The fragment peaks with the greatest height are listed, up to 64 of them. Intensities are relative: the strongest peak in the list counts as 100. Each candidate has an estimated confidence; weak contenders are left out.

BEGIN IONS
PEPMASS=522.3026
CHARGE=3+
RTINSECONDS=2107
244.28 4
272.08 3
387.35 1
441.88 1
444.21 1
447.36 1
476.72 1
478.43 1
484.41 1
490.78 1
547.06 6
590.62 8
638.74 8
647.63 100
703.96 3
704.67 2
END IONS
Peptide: (cam)-TINSPLRPNQVIR (prob. 80%)
Precursor neutral mass: 1563.886 Da
Ions assigned: a(2) (244.28), b(2) (272.08), y(9)^2 (547.06), y(10)^2 (590.62), y(11)^2 (647.63), y(12)^2 (703.96)

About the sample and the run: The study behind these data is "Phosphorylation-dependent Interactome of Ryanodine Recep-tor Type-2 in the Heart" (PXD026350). The sample under study is from Mus musculus. Conditions of this sample: material: heart ventricle lysate; treatment: no antibody (beads only). For digestion, trypsin was used. The instrument in this experiment was LTQ Orbitrap Discovery; ions were fragmented by CID. Fragment tolerance: 0.5 m/z.